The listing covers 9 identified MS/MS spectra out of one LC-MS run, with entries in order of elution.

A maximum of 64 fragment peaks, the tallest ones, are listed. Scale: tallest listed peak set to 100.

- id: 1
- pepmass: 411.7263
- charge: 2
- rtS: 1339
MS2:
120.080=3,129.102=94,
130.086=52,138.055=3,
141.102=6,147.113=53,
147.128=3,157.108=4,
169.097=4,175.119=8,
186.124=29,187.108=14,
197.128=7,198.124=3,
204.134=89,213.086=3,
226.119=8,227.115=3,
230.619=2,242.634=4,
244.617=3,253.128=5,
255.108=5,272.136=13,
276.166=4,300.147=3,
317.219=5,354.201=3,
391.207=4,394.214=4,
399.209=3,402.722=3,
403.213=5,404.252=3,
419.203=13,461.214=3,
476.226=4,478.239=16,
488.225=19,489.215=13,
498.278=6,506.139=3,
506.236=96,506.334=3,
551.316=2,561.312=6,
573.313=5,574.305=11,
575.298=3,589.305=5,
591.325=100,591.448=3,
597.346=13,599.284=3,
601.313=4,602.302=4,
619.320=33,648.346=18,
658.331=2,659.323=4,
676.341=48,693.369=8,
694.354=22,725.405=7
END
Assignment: RDFSIGK
Conf.: very high, 98%
Lower-ranked matches: nothing close
Interpreted peaks:
120.080  immonium F
129.102  y1-H2O
130.086  y1-NH3
147.113  y1
186.124  y2-H2O
187.108  y2-NH3
204.134  y2
244.617  b4-H2O++
255.108  b2-NH3
272.136  b2
276.166  y5++
317.219  y3
391.207  a3
402.722  precursor-H2O++
403.213  precursor-NH3++
404.252  y4
419.203  b3
478.239  a4
488.225  b4-H2O
506.236  b4
551.316  y5
591.325  a5
601.313  b5-H2O
619.320  b5
648.346  a6
658.331  b6-H2O
676.341  b6

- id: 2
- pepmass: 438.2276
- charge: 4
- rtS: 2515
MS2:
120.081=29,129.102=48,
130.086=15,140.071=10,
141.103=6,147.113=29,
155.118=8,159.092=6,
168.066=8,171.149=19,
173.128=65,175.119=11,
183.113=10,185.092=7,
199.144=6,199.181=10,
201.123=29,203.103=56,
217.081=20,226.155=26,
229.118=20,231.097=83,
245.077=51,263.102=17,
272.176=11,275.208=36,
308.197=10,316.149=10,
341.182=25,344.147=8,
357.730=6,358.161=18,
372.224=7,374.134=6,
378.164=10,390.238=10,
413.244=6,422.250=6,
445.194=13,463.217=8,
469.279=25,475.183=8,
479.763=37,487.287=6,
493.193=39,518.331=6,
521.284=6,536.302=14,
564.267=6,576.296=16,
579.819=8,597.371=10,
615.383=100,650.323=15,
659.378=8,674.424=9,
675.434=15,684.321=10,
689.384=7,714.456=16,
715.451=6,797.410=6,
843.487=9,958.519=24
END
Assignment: TEFDVSLDEVPKDKK
Conf.: very high, 99%
Lower-ranked matches: nothing close
Interpreted peaks:
120.081  immonium F
129.102  y1-H2O
130.086  y1-NH3
147.113  y1
173.128  internal SL-CO
183.113  internal SL-H2O
201.123  internal SL
203.103  a2
217.081  internal DE-CO
226.155  internal PK
229.118  internal LD
231.097  b2
245.077  internal DE
263.102  internal FD
275.208  y2
308.197  y5++
316.149  internal SLD
341.182  internal PKD
344.147  internal DEV
357.730  y6++
358.161  internal LDE
372.224  y3-H2O
378.164  b3
390.238  y3
413.244  y7-H2O++
422.250  y7++
445.194  internal SLDE
469.279  internal PKDK
475.183  b4-H2O
479.763  y8++
493.193  b4
518.331  y4
536.302  y9++
579.819  y10++
597.371  y5-H2O
615.383  y5
714.456  y6
843.487  y7
958.519  y8

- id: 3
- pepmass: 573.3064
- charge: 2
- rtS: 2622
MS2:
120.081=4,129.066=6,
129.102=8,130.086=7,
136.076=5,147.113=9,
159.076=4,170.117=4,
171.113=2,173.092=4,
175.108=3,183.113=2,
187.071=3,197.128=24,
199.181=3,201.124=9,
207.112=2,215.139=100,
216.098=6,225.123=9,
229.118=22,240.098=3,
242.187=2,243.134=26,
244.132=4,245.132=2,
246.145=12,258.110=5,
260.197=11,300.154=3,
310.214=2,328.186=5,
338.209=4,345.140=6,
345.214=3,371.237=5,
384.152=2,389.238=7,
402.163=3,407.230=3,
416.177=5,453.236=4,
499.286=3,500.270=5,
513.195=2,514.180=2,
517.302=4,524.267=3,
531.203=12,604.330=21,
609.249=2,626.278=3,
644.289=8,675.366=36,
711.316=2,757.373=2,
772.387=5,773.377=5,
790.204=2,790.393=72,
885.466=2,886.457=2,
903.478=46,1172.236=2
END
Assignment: EIIDASQELK
Conf.: very high, 99%
Lower-ranked matches: nothing close
Interpreted peaks:
129.102  y1-H2O
130.086  y1-NH3
147.113  y1
159.076  internal AS
187.071  internal DA
201.124  internal ID-CO
215.139  a2
216.098  internal SQ
225.123  b2-H2O
229.118  internal ID
240.098  internal QE-H2O
242.187  y2-H2O
243.134  b2
258.110  internal QE
260.197  y2
300.154  internal IDA
338.209  b3-H2O
345.140  internal SQE
389.238  y3
402.163  internal DASQ
416.177  internal ASQE
453.236  b4-H2O
499.286  y4-H2O
500.270  y4-NH3
517.302  y4
524.267  b5-H2O
604.330  y5
675.366  y6
757.373  b7
772.387  y7-H2O
790.393  y7
885.466  y8-H2O
886.457  y8-NH3
903.478  y8

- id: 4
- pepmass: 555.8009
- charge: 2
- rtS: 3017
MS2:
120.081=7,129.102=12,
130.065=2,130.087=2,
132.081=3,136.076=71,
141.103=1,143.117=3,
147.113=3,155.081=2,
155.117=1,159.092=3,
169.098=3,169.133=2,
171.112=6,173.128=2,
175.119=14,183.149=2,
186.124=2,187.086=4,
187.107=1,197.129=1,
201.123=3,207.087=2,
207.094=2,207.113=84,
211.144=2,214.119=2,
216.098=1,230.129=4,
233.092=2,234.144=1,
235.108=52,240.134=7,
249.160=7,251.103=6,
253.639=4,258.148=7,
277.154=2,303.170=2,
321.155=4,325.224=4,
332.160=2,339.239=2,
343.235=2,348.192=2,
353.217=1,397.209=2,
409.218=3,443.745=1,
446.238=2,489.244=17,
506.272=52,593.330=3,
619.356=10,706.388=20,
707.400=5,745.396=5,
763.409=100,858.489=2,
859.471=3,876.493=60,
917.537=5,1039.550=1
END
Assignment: AYLGSLPAYR
Conf.: very high, 99%
Lower-ranked matches: nothing close
Interpreted peaks:
136.076  immonium Y
141.103  internal PA-CO
143.117  internal LG-CO
169.098  internal PA
171.112  internal LG
173.128  internal SL-CO
175.119  y1
183.149  internal LP-CO
201.123  internal SL
207.113  a2
211.144  internal LP
235.108  b2
249.160  internal YL-CO
277.154  internal YL
321.155  y2-NH3
332.160  internal PAY
348.192  b3
409.218  y3
489.244  y4-NH3
506.272  y4
619.356  y5
706.388  y6
745.396  y7-H2O
763.409  y7
858.489  y8-H2O
859.471  y8-NH3
876.493  y8
1039.550  y9

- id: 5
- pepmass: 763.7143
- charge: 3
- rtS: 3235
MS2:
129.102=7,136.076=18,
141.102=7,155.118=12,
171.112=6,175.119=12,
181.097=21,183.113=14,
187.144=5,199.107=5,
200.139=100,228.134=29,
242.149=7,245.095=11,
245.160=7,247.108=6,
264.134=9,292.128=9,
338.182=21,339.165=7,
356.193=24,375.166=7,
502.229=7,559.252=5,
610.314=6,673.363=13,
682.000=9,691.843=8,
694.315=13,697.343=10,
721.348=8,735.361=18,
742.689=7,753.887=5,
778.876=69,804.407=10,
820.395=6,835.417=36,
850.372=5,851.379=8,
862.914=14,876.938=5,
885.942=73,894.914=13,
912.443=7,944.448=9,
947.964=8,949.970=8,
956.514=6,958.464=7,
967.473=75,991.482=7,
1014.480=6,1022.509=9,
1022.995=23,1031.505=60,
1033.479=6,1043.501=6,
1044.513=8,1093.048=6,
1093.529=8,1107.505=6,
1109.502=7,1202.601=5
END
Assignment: NIQYTISSYAVQARPSGDRY
Conf.: very high, 99%
Lower-ranked matches: nothing close
Interpreted peaks:
136.076  immonium Y
171.112  internal AV
200.139  a2
228.134  b2
242.149  internal IQ
247.108  y4-NH3++
264.134  internal QY-CO
292.128  internal QY
338.182  y2
339.165  b3-NH3
356.193  b3
502.229  b4-NH3
610.314  y11++
691.843  y12++
694.315  y6
735.361  y13++
778.876  y14++
835.417  y15++
876.938  y16-H2O++
885.942  y16++
958.464  y17-H2O++
967.473  y17++
1022.995  y18-NH3++
1031.505  y18++
1202.601  y11-NH3

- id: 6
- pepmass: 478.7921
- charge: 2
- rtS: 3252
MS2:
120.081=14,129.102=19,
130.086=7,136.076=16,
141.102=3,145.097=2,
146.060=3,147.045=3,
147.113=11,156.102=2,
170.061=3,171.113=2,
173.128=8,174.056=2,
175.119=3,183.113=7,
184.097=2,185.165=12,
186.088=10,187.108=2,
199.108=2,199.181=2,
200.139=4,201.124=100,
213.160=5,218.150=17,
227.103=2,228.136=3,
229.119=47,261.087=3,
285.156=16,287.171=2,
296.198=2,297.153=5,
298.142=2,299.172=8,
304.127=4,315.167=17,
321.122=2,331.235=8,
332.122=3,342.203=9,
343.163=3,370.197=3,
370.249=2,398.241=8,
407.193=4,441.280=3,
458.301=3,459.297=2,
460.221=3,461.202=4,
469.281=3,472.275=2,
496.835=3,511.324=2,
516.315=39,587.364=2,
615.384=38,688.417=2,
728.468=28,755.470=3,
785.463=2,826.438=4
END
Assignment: DLLVGQIAK
Conf.: very high, 99%
Lower-ranked matches: nothing close
Interpreted peaks:
129.102  y1-H2O
130.086  y1-NH3
147.113  y1
185.165  internal LV-CO
186.088  internal GQ
200.139  y2-H2O
201.124  a2
213.160  internal LV
218.150  y2
229.119  b2
285.156  internal VGQ
299.172  internal GQI
331.235  y3
342.203  b3
398.241  internal LVGQ
441.280  y4-H2O
459.297  y4
516.315  y5
615.384  y6
728.468  y7

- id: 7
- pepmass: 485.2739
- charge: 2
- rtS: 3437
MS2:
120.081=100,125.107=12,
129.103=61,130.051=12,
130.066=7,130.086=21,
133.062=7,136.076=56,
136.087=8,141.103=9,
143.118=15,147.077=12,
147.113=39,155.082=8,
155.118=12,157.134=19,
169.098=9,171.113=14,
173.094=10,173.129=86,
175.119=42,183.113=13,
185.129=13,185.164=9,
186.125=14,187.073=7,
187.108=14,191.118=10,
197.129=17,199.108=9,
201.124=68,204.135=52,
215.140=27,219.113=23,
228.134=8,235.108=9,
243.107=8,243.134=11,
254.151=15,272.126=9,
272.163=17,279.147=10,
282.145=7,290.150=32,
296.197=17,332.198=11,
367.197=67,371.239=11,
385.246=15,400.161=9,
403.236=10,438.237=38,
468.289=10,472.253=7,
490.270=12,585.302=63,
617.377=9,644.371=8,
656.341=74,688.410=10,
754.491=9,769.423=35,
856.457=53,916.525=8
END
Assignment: LSLAFAYGK
Conf.: very high, 99%
Lower-ranked matches: nothing close
Interpreted peaks:
120.081  immonium F
129.103  y1-H2O
130.086  y1-NH3
136.076  immonium Y
147.113  y1
157.134  internal LA-CO
173.129  a2
183.113  b2-H2O
185.129  internal LA
186.125  y2-H2O
187.108  y2-NH3
191.118  internal AF-CO
201.124  b2
204.135  y2
219.113  internal AF
235.108  internal AY
254.151  internal SLA-H2O
272.163  internal SLA
290.150  internal AFA
296.197  b3-H2O
332.198  internal LAF
367.197  y3
385.246  b4
403.236  internal LAFA
438.237  y4
585.302  y5
656.341  y6
769.423  y7
856.457  y8

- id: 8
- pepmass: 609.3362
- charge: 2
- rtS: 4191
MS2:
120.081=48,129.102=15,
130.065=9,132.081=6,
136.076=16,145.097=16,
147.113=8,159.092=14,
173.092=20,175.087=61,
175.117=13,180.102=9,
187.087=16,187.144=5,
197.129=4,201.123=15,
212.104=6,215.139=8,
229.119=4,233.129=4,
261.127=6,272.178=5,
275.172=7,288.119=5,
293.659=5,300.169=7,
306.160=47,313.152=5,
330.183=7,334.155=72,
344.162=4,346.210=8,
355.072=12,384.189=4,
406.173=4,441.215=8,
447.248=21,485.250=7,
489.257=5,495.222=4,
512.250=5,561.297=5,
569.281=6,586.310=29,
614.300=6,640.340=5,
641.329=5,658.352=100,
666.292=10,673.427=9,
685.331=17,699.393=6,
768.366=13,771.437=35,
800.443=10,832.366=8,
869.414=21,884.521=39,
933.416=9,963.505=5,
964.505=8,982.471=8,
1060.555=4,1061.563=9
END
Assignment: FWLLPNTAGAK
Conf.: very high, 99%
Lower-ranked matches: nothing close
Interpreted peaks:
120.081  immonium F
129.102  y1-H2O
145.097  internal TA-CO
147.113  y1
159.092  immonium W
173.092  internal TA
201.123  y2-NH3
212.104  internal PN
272.178  internal WL-CO
275.172  y3
300.169  internal WL
306.160  a2
313.152  internal PNT
334.155  b2
346.210  y4
384.189  internal PNTA
512.250  internal PNTAGA
561.297  y6
640.340  y7-H2O
641.329  y7-NH3
658.352  y7
771.437  y8
884.521  y9

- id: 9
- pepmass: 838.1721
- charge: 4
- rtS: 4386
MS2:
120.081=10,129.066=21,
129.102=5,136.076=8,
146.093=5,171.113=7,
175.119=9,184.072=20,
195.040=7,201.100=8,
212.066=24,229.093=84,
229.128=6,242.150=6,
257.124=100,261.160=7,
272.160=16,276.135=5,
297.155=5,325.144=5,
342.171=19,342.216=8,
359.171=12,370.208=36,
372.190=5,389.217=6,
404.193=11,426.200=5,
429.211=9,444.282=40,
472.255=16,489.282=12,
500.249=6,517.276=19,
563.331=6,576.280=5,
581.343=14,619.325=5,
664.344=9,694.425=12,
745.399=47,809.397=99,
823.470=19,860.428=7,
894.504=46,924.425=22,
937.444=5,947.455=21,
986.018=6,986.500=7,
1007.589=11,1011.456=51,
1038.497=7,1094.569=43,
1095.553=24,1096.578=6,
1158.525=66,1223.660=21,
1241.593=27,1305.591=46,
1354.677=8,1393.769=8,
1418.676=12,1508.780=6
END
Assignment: NNITGLVDYM(ox)KNPTTYDGLESIAEIHPSIK
Conf.: high, 90%
Lower-ranked matches: nothing close
Interpreted peaks:
129.102  y1-H2O
136.076  immonium Y
201.100  a2
212.066  b2-NH3
229.093  b2
272.160  internal ITG
342.171  b3
426.200  b4-NH3
444.282  y4
472.255  a5
500.249  b5
563.331  y5-H2O
581.343  y5
694.425  y6
823.470  y7
894.504  y8
986.018  y18++
1007.589  y9
1223.660  y11
1393.769  y13
1508.780  y14

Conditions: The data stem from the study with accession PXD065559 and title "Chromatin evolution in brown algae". Nuclei isolation and acid extraction of histones, TCA precipitation, short run on 14% SDS-PAGE, in-gel trypsin digestion; nanoLC-MS/MS on C18 with Orbitrap Astral (DDA, HCD) or Orbitrap Exploris 480. Recorded for this sample: organism: Undaria pinnatifida; medium: Provasoli enriched seawater; extract: acid-extracted histones, in-gel trypsin digest; method: Orbitrap Astral, data-dependent acquisition. Digest: trypsin. Peptide fragmentation: HCD.